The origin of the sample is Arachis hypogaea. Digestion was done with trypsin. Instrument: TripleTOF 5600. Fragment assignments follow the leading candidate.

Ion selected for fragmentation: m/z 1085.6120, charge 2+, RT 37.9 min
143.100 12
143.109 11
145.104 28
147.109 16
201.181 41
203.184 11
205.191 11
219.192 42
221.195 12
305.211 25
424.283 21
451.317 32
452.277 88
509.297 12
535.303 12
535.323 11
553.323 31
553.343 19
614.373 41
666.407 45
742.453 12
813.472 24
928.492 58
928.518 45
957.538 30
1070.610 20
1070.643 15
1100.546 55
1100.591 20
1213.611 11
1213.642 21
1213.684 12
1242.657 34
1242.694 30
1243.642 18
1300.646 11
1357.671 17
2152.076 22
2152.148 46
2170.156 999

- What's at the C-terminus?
  Lysine, i.e. K.

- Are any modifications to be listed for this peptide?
  Yep: an iTRAQ 8-plex tag on the N-terminus and an iTRAQ 8-plex tag on K13.

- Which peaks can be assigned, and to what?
  y1 = 451.32 | y2 = 614.37 | y3 = 742.45 | y5 = 957.54 | y6 = 1070.61 | y8 = 1242.66 | y9 = 1357.67 | b1 = 452.28 | b2 = 553.32 | b3 = 666.41 | b4 = 813.47 | b5 = 928.52 | b7 = 1100.55 | b8 = 1213.64 | b9 = 1300.65 | b2-H2O = 535.32 | a1 = 424.28 | prec = 2170.16 | intact tag = 305.21

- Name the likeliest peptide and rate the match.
  (+304.21)-FTLFDGDISQQYK(+304.21) (prob. 99%)

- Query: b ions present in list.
  b1, b2, b3, b4, b5, b7, b8 and b9.

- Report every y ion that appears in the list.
  y1, y2, y3, y5, y6, y8 and y9.

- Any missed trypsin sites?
  Missed sites: 0.

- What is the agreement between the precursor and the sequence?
  We calculate m/z 1085.5856, so the error is +24.3 ppm.